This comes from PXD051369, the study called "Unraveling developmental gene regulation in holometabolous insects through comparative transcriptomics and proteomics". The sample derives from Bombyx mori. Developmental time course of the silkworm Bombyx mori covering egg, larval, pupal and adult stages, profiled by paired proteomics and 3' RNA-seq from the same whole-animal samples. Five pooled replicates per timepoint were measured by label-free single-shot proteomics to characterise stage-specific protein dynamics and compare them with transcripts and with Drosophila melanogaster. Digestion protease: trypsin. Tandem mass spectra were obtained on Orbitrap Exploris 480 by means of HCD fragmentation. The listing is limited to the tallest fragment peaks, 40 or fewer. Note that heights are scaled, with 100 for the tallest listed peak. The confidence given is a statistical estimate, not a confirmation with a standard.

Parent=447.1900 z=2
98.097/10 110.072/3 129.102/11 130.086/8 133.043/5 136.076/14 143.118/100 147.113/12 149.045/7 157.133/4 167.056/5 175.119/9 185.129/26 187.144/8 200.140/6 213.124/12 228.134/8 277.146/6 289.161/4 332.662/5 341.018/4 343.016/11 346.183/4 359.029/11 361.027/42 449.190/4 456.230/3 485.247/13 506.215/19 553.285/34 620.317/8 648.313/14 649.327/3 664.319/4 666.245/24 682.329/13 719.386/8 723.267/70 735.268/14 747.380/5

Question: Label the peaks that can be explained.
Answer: 175.119 -> y1; 289.161 -> y3; 449.190 -> y4; 506.215 -> y5; 666.245 -> y6; 723.267 -> y7; 228.134 -> b3; 143.118 -> a2; 200.140 -> a3; 133.043 -> immonium C(cam)

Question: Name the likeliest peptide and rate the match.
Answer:
  GIGC[Carbamidomethyl]GC[Carbamidomethyl]GGR (0.99)